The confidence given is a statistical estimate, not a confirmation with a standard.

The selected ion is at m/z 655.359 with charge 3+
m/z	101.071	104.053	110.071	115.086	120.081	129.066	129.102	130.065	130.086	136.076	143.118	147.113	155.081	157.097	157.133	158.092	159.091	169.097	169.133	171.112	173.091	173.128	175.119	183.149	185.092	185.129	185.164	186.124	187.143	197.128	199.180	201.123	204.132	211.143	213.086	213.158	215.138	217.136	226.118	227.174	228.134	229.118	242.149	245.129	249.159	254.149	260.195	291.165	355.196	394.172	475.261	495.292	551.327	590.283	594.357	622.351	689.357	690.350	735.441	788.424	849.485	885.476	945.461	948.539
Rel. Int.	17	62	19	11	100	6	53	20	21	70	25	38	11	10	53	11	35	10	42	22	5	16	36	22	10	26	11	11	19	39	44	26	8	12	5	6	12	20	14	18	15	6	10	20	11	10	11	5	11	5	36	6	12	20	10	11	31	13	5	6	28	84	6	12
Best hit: TPGVPLGINVMPVVDGGVSR - very strong
Chemical formula: C86H146N24O26S
Theoretical neutral mass: 1963.0561 Da
Intensity explained: 32%
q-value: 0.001
Peak annotations: imm M (104.053), y_1-NH3 (158.092), a_2 (171.112), y_1 (175.119), a_3 (228.134), y_2-NH3 (245.129), internal PGV (254.149), b_4 (355.196), y_5 (475.261), internal PLGIN (495.292), y_6 (590.283), a_7 (594.357), b_7 (622.351), y_7 (689.357), b_8 (735.441), y_8 (788.424), b_9 (849.485), y_9 (885.476), b_10 (948.539)

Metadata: Source species: Prorocentrum donghaiense. The sample: material: cells (field phytoplankton); setting: coastal sea, dinoflagellate bloom area; extract: tryptic peptides, high-pH reversed-phase fraction. Proteolysis: trypsin. Mass spectrometer: Q Exactive HF. Fragmentation method: HCD.